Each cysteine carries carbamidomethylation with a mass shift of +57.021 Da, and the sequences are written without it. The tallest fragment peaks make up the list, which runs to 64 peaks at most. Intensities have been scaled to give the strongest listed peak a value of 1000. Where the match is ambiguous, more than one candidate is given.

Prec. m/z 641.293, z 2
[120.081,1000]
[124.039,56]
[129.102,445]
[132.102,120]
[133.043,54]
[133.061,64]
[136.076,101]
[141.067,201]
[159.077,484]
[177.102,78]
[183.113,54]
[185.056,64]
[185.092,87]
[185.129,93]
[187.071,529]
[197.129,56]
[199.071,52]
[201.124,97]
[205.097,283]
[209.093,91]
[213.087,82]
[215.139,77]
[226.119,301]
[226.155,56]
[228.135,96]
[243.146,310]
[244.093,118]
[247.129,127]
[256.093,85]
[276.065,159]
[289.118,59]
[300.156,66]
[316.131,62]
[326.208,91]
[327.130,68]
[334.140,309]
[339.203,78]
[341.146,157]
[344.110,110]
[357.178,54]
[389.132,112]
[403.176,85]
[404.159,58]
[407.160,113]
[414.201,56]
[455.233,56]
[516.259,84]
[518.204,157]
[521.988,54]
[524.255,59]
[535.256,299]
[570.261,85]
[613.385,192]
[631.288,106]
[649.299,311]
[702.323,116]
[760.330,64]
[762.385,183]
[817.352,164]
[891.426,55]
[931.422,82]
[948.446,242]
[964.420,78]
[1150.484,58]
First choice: GEFGEINKCDL
Chance of being right: 0.99
Lower-ranked matches: n/a
Elemental formula: C54H84N14O20S; Bond coverage: 9 of 10; Species: Caenorhabditis elegans
Ions assigned: 120.081 F immonium; 132.102 y1+; 133.043 C(cam) immonium; 159.077 a2+; 177.102 internal FG-CO; 187.071 b2+; 205.097 internal FG; 228.135 internal IN; 243.146 internal NK; 247.129 y2+; 276.065 internal CD; 300.156 internal GEI; 316.131 b3-H2O+; 334.140 b3+; 357.178 internal EIN; 403.176 internal NKC; 404.159 internal KCD; 407.160 y3+; 414.201 internal GEIN; 516.259 internal INKC; 518.204 internal NKCD; 535.256 y4+; 631.288 y5-H2O+; 649.299 y5+; 762.385 y6+; 891.426 y7+; 931.422 y8-NH3+; 948.446 y8+; 1150.484 b10+

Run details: The analysed material came from Caenorhabditis elegans. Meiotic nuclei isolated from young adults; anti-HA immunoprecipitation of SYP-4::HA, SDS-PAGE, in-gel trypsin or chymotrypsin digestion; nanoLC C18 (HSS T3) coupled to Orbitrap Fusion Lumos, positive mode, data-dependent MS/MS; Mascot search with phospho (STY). Sample details: strain: syp-4::ha(ie29); gfp::cosa-1(meIs8); genotype: HA-tagged SYP-4, GFP-tagged COSA-1; material: meiotic nuclei from germline; time: young adult (48 hours after L1); medium: peptone-enriched nematode growth medium with E. coli OP50; treatment: bait: anti-HA antibody (SYP-4::HA); extract: anti-HA immunoprecipitation, in-gel digestion. The sample was digested using chymotrypsin.